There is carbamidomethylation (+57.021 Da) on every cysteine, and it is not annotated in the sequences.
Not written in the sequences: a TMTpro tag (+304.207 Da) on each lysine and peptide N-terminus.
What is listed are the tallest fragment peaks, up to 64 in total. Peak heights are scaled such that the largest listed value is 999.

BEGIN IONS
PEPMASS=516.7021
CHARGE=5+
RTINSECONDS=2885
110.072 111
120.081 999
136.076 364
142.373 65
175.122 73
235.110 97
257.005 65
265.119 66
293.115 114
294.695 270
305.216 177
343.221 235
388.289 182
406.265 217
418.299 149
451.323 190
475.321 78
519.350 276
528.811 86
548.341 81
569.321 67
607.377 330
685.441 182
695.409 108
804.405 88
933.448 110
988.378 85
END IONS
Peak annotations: 451.323 [y1 +K], 294.695 [y2(2+) +H], 685.441 [y3 +P], 343.221 [y3(2+)], 528.811 [y6(2+) +ELE], 406.265 [b1 +T], 519.350 [b2 +I], 607.377 [b5(2+) +FKD], 265.119 [YE-CO internal], 293.115 [YE internal], 548.341 [KD internal], 695.409 [FKD internal], 110.072 [imm. H], 120.081 [imm. F], 136.076 [imm. Y], 305.216 [tag ion]
Best candidate: TIFKDFYELEPHK
Conf.: 0.99
Not ruled out: none found
Chemical formula: C104[13C]21H190N20[15N]6O31; Calculated mass: 2578.4617 Da; Explained intensity: 78%; Cleavages seen: 7 of 12; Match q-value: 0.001

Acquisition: The specimen is from Mus musculus. Sample details: material: medial prefrontal cortex. Protein cleavage by trypsin. The spectra were recorded on Orbitrap Fusion Lumos.